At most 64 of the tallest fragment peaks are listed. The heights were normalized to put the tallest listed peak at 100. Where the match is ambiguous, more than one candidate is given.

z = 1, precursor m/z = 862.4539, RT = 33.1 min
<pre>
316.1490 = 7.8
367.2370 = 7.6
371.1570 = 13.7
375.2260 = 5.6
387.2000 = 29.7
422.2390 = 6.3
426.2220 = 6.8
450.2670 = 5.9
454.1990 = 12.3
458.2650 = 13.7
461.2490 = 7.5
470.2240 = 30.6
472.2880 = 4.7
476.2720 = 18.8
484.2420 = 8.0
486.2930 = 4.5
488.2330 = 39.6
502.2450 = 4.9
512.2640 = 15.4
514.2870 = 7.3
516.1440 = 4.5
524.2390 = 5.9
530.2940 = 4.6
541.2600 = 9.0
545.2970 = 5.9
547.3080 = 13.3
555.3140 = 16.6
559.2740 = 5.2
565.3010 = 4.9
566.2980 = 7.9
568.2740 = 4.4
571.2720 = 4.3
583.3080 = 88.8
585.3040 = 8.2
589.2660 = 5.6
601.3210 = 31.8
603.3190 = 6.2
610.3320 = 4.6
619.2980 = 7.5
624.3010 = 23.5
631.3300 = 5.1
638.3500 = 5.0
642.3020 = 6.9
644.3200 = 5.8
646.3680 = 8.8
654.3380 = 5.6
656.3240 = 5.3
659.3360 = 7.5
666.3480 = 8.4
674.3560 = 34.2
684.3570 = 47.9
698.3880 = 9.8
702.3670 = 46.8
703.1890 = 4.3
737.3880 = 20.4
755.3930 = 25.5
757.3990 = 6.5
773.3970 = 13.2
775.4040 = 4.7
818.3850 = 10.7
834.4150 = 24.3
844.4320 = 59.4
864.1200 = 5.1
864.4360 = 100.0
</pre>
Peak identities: b6-H2O 583.3080, precursor-H2O 844.4320, b7-H2O 684.3570, b7 702.3670, b5 488.2330, b6 601.3210, b5-H2O 470.2240, b8-H2O 755.3930, y5 476.2720, y5-H2O 458.2650, y6 547.3080, b8 773.3970, y7 646.3680, b3 316.1490, y8-H2O 757.3990, y4 375.2260, y8 775.4040
Peptide candidates: {"SEVATLTAA": "near certain"}
Molecular formula: C36H63N9O15; Mass error: +2.6 ppm; Intensity explained: 47%; Backbone bonds with an ion: 8 of 8; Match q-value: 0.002; Protein: ATP synthase F(1) complex subunit gamma, mitochondrial (ATP5F1C, P36542); Protein's organism: Homo sapiens; Precursor neutral mass: 861.447 Da

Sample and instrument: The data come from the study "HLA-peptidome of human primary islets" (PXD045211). The sample was taken from Homo sapiens. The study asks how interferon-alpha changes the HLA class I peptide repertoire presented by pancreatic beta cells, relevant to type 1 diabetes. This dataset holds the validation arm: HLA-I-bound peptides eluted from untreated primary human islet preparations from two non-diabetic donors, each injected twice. The peptides were not produced by a protease digestion step. Data acquired on timsTOF SCP.